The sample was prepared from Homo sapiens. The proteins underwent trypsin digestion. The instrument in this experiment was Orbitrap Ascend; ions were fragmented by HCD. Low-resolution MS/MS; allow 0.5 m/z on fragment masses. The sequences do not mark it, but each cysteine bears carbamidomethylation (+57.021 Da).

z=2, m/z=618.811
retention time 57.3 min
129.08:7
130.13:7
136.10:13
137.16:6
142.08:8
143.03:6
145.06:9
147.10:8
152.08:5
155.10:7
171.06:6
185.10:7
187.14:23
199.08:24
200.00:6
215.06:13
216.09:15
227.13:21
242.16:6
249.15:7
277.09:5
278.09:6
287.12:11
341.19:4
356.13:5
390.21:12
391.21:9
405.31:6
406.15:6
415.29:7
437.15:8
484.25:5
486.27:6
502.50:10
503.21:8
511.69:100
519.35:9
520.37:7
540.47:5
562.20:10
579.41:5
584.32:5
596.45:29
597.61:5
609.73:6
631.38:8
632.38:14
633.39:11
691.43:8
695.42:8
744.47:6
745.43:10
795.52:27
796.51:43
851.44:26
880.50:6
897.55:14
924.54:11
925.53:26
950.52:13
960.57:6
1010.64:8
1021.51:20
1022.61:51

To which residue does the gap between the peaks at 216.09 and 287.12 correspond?
Gap: 71.03 | Match: alanine (A) | Residue mass: 71.04

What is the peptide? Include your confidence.
SGAAVCEFFLK(+8.01) - 0.99

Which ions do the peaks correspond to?
y1 (155.10); y3 (415.29); y4 (562.20); y5 (691.43); y6 (851.44); y7 (950.52); y8 (1021.51); y8 2+ (511.69); b2 (145.06); b3 (216.09); b4 (287.12)

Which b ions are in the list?
b2, b3 and b4.

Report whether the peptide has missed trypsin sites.
The peptide contains none.